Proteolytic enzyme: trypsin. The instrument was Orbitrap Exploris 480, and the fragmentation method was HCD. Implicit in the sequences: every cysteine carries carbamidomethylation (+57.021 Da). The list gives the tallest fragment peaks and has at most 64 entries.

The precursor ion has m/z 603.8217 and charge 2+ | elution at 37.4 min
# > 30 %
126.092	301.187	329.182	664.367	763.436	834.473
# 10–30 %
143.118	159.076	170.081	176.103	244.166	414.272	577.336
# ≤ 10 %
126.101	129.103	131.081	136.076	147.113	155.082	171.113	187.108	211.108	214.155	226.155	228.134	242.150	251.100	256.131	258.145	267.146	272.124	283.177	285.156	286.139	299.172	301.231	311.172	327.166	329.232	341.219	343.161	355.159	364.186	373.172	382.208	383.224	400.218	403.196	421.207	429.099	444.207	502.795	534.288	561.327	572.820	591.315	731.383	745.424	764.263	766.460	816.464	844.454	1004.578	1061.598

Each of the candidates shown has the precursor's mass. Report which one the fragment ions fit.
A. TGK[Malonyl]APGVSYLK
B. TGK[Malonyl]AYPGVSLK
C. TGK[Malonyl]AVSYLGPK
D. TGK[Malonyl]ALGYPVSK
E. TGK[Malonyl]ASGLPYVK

C, TGK[Malonyl]AVSYLGPK. The matched b and y ions number 6 for A, 6 for B, 11 for C, 6 for D and 6 for E.

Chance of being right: 99%
Peak annotations:
- y1, 147.113
- y2, 244.166
- y3, 301.187
- y4, 414.272
- y5, 577.336
- y6, 664.367
- y7, 763.436
- y8, 834.473
- b2, 159.076
- b3, 373.172
- b4, 444.207
- y1-H2O, 129.103
- y2-H2O, 226.155
- y3-H2O, 283.177
- y7-H2O, 745.424
- y8-H2O, 816.464
- b3-H2O, 355.159
- a2, 131.081
- AV-CO internal, 143.118
- GP internal, 155.082
- AV internal, 171.113
- VS internal, 187.108
- AVS internal, 258.145
- GK[Malonyl] internal, 272.124
- K[Malonyl]A internal, 286.139
- GK[Malonyl]A internal, 343.161
- SYL internal, 364.186
- AVSY internal, 421.207
- imm(Y), 136.076